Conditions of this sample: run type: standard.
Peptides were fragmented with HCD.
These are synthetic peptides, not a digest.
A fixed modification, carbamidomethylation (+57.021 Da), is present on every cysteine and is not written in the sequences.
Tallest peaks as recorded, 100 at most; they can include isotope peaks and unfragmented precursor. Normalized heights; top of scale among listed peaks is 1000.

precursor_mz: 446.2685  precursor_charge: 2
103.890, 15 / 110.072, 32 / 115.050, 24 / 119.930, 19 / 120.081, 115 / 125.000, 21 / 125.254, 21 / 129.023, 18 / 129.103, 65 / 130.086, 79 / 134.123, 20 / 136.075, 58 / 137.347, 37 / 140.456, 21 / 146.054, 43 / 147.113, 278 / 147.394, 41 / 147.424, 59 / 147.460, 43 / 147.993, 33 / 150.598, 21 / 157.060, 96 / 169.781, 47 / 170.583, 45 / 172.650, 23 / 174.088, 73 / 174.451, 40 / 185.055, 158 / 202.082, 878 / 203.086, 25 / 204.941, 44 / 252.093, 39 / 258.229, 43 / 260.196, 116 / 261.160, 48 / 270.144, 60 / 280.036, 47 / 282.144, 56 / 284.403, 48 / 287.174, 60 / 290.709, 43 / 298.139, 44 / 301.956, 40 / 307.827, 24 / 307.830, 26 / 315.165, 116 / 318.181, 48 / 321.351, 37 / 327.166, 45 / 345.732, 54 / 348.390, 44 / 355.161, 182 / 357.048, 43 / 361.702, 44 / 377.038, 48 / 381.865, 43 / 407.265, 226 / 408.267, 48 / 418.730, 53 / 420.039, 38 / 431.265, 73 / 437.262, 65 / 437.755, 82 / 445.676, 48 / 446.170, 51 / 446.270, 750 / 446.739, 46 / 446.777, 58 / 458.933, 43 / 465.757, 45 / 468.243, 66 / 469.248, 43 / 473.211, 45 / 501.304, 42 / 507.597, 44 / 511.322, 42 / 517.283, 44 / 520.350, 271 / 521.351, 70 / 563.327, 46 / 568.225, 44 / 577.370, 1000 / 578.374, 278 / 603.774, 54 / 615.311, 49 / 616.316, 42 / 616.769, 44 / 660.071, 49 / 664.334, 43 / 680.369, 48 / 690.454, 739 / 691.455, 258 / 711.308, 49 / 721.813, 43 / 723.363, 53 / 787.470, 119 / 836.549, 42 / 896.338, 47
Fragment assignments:
577.370 → y5
202.082 → b2
446.270 → prec++
690.454 → y6
578.374 → y5 M+1
147.113 → y1
520.350 → y4
691.455 → y6 M+1
407.265 → y3
355.161 → b4-NH3
185.055 → b2-NH3
787.470 → y7-NH3
260.196 → y2
315.165 → b3
120.081 → imm. F
437.755 → prec-NH3++
130.086 → y1-NH3
174.088 → a2
431.265 → int. LGLF
521.351 → y4 M+1
468.243 → b5-NH3
129.103 → y1-H2O
437.262 → prec-H2O++
287.174 → a3
345.732 → y6++
615.311 → b6-NH3
261.160 → int. LF
318.181 → int. GLF
408.267 → y3 M+1
298.139 → b3-NH3
469.248 → b5-NH3 M+1
203.086 → b2 M+1
Match: SNLGLFIK 0.99
Calculated mass: 890.5226 Da | Precursor error: -0.1 ppm | Intensity explained: 70%